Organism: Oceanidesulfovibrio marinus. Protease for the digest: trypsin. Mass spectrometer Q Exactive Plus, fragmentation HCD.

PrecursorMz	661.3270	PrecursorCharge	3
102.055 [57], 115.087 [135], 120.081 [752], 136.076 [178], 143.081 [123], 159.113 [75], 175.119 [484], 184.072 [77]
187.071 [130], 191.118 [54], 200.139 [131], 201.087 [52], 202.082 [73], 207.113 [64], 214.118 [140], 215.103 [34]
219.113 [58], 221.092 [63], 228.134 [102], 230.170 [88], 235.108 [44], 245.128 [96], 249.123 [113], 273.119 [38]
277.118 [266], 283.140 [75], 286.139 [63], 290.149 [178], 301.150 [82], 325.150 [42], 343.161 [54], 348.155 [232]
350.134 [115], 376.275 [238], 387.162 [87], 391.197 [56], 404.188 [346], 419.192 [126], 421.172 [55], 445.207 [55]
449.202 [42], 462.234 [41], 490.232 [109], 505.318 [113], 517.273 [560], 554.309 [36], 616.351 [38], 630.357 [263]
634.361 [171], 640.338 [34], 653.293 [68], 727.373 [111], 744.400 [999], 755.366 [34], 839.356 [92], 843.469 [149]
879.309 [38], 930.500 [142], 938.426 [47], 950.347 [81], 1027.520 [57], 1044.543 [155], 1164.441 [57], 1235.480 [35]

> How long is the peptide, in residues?
Its length is 18 residues.

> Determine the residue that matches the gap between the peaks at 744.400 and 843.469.
The spacing of 99.069 matches valine (V), whose residue mass is 99.068.

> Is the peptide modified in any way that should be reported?
No.

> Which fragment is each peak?
mz,ion
175.119,y1
404.188,y3
517.273,y4
630.357,y5
744.400,y6
843.469,y7
930.500,y8
1044.543,y9
143.081,b2
290.149,b3
419.192,b4
490.232,b5
653.293,b6
839.356,b8
938.426,b9
273.119,y2-NH3
387.162,y3-NH3
727.373,y6-NH3
1027.520,y9-NH3
115.087,a2
391.197,a4
462.234,a5
184.072,internal NS-H2O
187.071,internal GE
191.118,internal AF-CO
200.139,internal NL-CO
201.087,internal EA
202.082,internal NS
207.113,internal AY-CO
214.118,internal VN
219.113,internal AF
221.092,internal YG
228.134,internal NL
235.108,internal AY
249.123,internal FE-CO
277.118,internal FE
283.140,internal VNS-H2O
286.139,internal GEV
301.150,internal VNS
325.150,internal EVN-H2O
343.161,internal EVN
348.155,internal AFE
350.134,internal YGE
421.172,internal EAYG
449.202,internal YGEV
102.055,immonium E
120.081,immonium F
136.076,immonium Y

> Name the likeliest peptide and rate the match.
AAFEAYGEVNSVNLINDR
Probability correct: 99%